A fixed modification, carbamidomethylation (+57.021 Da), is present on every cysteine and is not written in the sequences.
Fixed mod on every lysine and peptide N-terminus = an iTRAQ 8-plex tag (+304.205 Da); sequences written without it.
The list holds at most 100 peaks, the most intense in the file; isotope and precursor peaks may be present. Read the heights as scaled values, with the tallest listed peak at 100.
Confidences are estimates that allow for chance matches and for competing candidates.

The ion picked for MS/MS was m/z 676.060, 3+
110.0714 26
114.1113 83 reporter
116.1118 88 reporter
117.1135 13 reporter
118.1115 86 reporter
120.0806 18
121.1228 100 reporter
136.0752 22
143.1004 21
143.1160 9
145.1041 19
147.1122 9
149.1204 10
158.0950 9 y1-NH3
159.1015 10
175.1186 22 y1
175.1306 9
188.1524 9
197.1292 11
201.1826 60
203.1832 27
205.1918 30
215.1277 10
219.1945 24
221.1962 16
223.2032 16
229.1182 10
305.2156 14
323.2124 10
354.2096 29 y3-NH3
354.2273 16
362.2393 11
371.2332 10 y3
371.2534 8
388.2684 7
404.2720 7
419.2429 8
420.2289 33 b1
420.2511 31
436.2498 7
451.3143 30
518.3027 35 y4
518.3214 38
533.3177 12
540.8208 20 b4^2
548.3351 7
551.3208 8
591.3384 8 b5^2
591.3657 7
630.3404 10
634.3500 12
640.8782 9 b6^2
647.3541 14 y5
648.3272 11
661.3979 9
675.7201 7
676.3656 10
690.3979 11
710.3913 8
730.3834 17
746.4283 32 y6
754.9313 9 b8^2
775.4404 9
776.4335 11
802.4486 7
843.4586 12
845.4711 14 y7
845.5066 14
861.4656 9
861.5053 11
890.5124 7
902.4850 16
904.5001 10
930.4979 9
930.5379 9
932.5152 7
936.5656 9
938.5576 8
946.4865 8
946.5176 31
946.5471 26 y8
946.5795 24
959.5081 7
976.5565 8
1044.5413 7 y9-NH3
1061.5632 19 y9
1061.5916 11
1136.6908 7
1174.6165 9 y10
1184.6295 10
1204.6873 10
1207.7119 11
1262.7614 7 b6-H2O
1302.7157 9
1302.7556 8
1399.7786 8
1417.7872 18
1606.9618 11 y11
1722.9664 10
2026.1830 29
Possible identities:
1. DKLDTVVEFPVR, probability 98%
Modifications: only the fixed ones | Chemical formula: C78[13C]14H152N22[15N]2O26 | Calculated monoisotopic mass: 2025.1720 Da | Cleavages seen: 10 of 11 | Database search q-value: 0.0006 | Source protein: Ubiquitin carboxyl-terminal hydrolase (USP4, A0ABI7ZS86) | Organism: Felis catus

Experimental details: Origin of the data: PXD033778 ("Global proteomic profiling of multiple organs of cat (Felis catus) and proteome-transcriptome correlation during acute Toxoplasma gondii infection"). Sample from Felis catus. Recorded for this sample: time: 7 days post-infection. The proteins had been digested by trypsin. The peptides were measured on TripleTOF 5600.